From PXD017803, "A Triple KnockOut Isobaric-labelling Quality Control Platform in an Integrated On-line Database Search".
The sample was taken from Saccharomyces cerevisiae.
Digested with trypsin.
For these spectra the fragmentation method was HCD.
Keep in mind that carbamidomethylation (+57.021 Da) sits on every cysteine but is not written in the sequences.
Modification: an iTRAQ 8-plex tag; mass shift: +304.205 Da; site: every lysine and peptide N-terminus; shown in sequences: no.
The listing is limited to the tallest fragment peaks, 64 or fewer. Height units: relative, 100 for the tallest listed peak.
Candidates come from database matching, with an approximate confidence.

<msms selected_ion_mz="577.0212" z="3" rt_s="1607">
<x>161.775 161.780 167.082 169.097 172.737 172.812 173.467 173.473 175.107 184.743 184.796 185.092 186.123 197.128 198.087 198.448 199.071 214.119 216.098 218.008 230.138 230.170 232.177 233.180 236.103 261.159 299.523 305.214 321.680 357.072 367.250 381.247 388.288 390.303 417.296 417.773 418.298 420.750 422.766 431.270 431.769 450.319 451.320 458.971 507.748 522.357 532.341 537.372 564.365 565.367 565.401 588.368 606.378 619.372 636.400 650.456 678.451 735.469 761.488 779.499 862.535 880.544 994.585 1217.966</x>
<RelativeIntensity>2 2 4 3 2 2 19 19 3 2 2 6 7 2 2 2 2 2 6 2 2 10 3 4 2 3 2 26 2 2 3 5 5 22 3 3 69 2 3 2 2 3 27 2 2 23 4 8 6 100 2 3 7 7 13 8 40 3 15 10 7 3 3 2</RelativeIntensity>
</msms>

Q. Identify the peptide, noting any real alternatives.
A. IFLTTNVNAK
Confidence in the match: 0.99
Other possibilities: -

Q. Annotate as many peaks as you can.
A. [(186.123, "int. NV-CO"), (198.087, "int. TN-H2O"), (214.119, "int. NV"), (216.098, "int. TN"), (261.159, "int. FL"), (305.214, "tag ion"), (390.303, "a1"), (418.298, "b1"), (451.320, "y1"), (522.357, "y2"), (537.372, "a2"), (565.367, "b2"), (619.372, "y3-NH3"), (636.400, "y3"), (650.456, "a3"), (678.451, "b3"), (735.469, "y4"), (761.488, "b4-H2O"), (779.499, "b4"), (862.535, "b5-H2O"), (880.544, "b5"), (994.585, "b6")]

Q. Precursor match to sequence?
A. Error +1.3 ppm vs. calculated m/z 577.0205.

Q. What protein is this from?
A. Ribosome production factor 1 (RPF1, P38805), residues 95 to 104.

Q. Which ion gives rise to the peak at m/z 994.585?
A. m/z 994.585 is due to b6, that is, the first 6 residues (IFLTTN), charge 1+.